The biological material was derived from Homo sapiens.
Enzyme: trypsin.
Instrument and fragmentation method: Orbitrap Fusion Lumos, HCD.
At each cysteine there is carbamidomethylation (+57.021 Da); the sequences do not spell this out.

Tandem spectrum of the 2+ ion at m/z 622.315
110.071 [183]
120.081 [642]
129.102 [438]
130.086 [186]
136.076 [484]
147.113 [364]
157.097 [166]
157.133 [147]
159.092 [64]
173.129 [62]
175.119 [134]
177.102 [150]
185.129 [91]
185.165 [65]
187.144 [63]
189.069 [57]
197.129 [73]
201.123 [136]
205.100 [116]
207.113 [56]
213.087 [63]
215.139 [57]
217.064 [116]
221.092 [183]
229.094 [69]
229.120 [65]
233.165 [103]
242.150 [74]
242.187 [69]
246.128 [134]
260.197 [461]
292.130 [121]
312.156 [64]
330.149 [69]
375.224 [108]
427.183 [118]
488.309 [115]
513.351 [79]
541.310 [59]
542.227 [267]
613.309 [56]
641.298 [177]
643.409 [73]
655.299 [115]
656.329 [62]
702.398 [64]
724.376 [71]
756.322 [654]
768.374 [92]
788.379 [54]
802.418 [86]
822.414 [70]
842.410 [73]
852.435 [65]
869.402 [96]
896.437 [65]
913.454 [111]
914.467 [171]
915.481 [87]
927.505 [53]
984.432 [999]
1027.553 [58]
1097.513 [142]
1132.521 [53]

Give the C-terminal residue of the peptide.
Lysine, symbol K.

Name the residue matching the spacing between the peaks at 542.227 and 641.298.
The step is 99.071; valine (V) has residue mass 99.068 and matches it.

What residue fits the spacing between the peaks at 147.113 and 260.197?
The interval measures 113.084 and matches leucine or isoleucine (L/I), residue mass 113.084.

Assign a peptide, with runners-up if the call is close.
M(+15.99)S(-18.01)LPDVDLDLK 85%

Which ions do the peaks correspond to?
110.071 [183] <?>
120.081 [642] <?>
129.102 [438] <y(1)-18>
130.086 [186] <y(1)-17>
136.076 [484] <?>
147.113 [364] <y(1)>
157.097 [166] <?>
157.133 [147] <?>
159.092 [64] <?>
173.129 [62] <?>
175.119 [134] <?>
177.102 [150] <?>
185.129 [91] <?>
185.165 [65] <?>
187.144 [63] <?>
189.069 [57] <a(2)>
197.129 [73] <?>
201.123 [136] <int. DL-28>
205.100 [116] <?>
207.113 [56] <?>
213.087 [63] <int. PD>
215.139 [57] <?>
217.064 [116] <b(2)>
221.092 [183] <?>
229.094 [69] <?>
229.120 [65] <int. DL>
233.165 [103] <?>
242.150 [74] <?>
242.187 [69] <y(2)-18>
246.128 [134] <?>
260.197 [461] <y(2)>
292.130 [121] <?>
312.156 [64] <int. PDV>
330.149 [69] <b(3)>
375.224 [108] <y(3)>
427.183 [118] <int. PDVD>
488.309 [115] <y(4)>
513.351 [79] <?>
541.310 [59] <?>
542.227 [267] <b(5)>
613.309 [56] <precursor-18^2>
641.298 [177] <b(6)>
643.409 [73] <?>
655.299 [115] <?>
656.329 [62] <?>
702.398 [64] <y(6)>
724.376 [71] <?>
756.322 [654] <b(7)>
768.374 [92] <?>
788.379 [54] <?>
802.418 [86] <?>
822.414 [70] <?>
842.410 [73] <?>
852.435 [65] <?>
869.402 [96] <b(8)>
896.437 [65] <?>
913.454 [111] <?>
914.467 [171] <?>
915.481 [87] <?>
927.505 [53] <?>
984.432 [999] <b(9)>
1027.553 [58] <y(9)>
1097.513 [142] <b(10)>
1132.521 [53] <?>